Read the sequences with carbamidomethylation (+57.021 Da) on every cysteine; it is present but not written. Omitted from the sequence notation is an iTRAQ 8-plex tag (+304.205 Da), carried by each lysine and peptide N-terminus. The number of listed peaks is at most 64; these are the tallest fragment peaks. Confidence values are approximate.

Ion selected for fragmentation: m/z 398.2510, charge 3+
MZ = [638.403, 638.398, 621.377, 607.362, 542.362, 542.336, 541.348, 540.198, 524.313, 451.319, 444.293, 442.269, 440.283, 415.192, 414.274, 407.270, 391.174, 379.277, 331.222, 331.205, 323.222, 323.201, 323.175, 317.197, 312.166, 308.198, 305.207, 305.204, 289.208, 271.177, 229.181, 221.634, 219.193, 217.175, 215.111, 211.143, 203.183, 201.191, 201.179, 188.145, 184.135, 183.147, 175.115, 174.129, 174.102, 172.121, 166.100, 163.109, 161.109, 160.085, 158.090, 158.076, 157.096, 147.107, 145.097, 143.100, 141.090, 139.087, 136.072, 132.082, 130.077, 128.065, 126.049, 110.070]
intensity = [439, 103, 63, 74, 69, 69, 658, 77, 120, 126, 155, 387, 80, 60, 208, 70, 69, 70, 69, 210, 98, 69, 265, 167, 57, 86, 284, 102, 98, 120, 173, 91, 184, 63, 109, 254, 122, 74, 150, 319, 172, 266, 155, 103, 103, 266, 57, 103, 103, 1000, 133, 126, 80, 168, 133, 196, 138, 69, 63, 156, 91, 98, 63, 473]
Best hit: HLPPLVGR
How sure: 99%
Mods: only the fixed ones | Formula: C48[13C]7H93N16[15N]O12 | Mass error: -7.0 ppm | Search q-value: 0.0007 | Organism: Mus musculus | Stretches of unproven order: V6-R8
Assignments:
imm H	110.070
y1-NH3	158.090
y2-NH3	215.111
y5 2+	271.177
LPP internal	308.198
y3	331.205
a1	414.274
b1	442.269
y4	444.293
y5-NH3	524.313
y5	541.348
y6-NH3	621.377
y6	638.398

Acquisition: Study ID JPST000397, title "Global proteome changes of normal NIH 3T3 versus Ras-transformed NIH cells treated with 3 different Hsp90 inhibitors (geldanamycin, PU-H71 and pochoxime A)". The biological source of the sample is Mus musculus. Sample details: material: cultured fibroblast cells; time: 24 h treatment; medium: DMEM with 10% fetal bovine serum; mixed in run: normal NIH-3T3 and Ras-transformed NIH-3T3 cells treated with vehicle (DMSO), geldanamycin, PU-H71 or pochoxime A. Proteins were cut into peptides with trypsin. Acquisition was done on TripleTOF 5600.